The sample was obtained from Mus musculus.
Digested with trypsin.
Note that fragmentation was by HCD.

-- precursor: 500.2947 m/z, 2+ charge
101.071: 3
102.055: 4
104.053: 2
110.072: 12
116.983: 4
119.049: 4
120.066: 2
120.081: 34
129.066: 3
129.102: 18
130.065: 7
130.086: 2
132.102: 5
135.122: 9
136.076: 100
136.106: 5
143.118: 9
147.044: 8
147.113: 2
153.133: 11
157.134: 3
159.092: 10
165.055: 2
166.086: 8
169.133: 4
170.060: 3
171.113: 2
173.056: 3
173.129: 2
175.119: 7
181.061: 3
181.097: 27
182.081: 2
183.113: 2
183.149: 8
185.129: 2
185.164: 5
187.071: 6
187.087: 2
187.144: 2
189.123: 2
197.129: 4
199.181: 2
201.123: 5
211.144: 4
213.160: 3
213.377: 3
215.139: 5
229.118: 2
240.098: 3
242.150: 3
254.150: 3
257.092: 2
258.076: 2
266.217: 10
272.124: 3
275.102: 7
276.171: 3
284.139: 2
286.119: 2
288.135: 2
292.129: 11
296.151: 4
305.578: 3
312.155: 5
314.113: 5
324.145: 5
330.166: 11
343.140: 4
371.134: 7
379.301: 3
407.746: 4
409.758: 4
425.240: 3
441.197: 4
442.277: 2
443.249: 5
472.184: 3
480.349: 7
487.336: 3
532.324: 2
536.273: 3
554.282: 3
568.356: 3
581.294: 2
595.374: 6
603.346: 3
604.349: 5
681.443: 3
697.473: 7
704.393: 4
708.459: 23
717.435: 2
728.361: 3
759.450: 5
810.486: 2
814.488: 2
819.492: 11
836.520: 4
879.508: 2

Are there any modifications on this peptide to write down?
Modified: yes (a heavy SILAC label on K8).

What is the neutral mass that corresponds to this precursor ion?
998.575 Da, where the mass equals 2 times (m/z − 1.00728).

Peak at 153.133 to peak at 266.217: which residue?
The difference is 113.084, which corresponds to leucine or isoleucine (L/I), residue mass 113.084.

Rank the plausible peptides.
YQLDTLLK(+6)
Match probability: 99%

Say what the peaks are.
imm Y 136.076 | y6 708.459 | int(LDT) 330.166 | y7-NH3 819.492 | y1 153.133 | b2 292.129 | y2 266.217 | y1-H2O 135.122 | y4 480.349 | b2-NH3 275.102 | y5 595.374 | int(LDTL) 443.249 | int(LDT-H2O) 312.155 | y1-NH3 136.106 | y7-H2O^2+ 409.758 | y7 836.520 | y3 379.301 | imm Q 101.071

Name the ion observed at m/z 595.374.
m/z 595.374, ion y5, the last 5 residues (DTLLK), charge 1+.

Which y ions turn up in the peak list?
y1, y2, y3, y4, y5, y6 and y7.